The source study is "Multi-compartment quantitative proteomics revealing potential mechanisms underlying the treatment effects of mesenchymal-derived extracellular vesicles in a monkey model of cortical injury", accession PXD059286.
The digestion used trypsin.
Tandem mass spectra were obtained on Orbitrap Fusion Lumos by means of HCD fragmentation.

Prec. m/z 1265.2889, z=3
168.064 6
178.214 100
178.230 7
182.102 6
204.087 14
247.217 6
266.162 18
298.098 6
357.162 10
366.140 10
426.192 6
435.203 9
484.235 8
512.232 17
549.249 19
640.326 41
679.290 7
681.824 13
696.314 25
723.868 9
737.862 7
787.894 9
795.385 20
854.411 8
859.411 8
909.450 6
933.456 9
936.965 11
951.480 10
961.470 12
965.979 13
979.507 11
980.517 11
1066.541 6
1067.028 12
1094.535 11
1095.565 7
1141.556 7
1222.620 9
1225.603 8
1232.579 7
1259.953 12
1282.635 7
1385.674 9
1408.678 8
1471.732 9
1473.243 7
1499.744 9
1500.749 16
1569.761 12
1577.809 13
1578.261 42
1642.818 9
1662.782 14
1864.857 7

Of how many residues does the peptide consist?
33 residues.

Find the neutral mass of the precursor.
With 1.00728 as the proton mass, (m/z − 1.00728) × 3 = 3792.845 Da.

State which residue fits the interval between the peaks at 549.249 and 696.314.
They sit 147.065 apart, and that matches phenylalanine (F) (residue mass 147.068).

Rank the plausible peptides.
1. ITC[+57.0215]HKPDVSHGEIVSGFGPIYNYKDAIVFNC[+57.0215]QK: high, 99%

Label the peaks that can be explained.
640.326 is b5+ | 696.314 is y5+ | 795.385 is y6+ | 549.249 is y4+ | 266.162 is internal HK | 512.232 is b4+ | 1662.782 is y13+ | 961.470 is b18++ | 980.517 is y8+ iso1 | 979.507 is y8+ | 1094.535 is y9+ | 936.965 is y15++ | 357.162 is b3-H2O+ | 951.480 is b8+ | 933.456 is b8-H2O+ | 1385.674 is y11+ | 435.203 is y3+ | 1222.620 is y10+ | 1642.818 is b15-H2O+ | 1471.732 is y26++ | 1499.744 is y12+ | 484.235 is a4+ | 859.411 is b16++ | 737.862 is b13++ | 1232.579 is b11+ | 679.290 is y5-NH3+ | 1066.541 is b20++ | 426.192 is internal C[+57.0215]HK | 298.098 is internal C[+57.0215]H

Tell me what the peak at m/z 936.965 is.
The ion y15++ gives the peak at m/z 936.965; it corresponds to the last 15 residues (PIYNYKDAIVFNCQK), charge 2+.

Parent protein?
C4b-binding protein alpha chain (EGK_01711, G7MEQ0), residues 310 to 342 (not unique: other genes encoding it, 1).